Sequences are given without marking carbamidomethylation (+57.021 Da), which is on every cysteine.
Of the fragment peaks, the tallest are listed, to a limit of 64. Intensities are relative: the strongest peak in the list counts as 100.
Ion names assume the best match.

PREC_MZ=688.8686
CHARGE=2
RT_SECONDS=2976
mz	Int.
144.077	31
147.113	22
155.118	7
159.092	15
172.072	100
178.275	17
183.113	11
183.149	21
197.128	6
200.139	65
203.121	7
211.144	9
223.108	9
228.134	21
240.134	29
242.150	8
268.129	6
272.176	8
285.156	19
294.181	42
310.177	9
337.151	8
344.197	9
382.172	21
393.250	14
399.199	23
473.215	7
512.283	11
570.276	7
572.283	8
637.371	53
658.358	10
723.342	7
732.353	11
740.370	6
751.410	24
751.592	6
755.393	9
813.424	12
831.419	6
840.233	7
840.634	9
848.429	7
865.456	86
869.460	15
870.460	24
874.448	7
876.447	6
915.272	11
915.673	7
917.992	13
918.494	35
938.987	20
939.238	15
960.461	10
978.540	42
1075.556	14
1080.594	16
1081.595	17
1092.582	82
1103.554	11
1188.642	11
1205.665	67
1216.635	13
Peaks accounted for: y1 (147.113), y2 (294.181), y3 (393.250), y5 (637.371), y6 (751.410), y7 (865.456), y8 (978.540), y9 (1092.582), y10 (1205.665), b1 (172.072), b2 (285.156), b3 (399.199), b4 (512.283), b6 (740.370), y7-17 (848.429), y9-17 (1075.556), y10-17 (1188.642), b2-17 (268.129), b3-17 (382.172), b6-17 (723.342), a1 (144.077), internal IN-28 (200.139), internal IN (228.134), internal PFV (344.197), internal NNPF (473.215)
ID: [Carbamyl]-QININNPFVFK, probability 0.85
Formula: C64H97N17O17; Theoretical neutral mass: 1375.7248 Da; Precursor mass error: -1.6 ppm; Bonds covered: 9 of 10; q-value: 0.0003

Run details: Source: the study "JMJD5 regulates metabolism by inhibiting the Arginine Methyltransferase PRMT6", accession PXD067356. The study's record names Homo sapiens and Mus musculus. PAC digest on HILIC beads (KingFisher) with trypsin; nanoLC on 25 cm Aurora C18 column, 70 min gradient; Orbitrap Fusion Lumos, DIA mode (45 windows). Sample conditions: genotype: JMJD5 catalytically dead mutant. Peptides were generated by digestion with trypsin. Peptides were fragmented with HCD and the spectra were recorded on Orbitrap Fusion Lumos.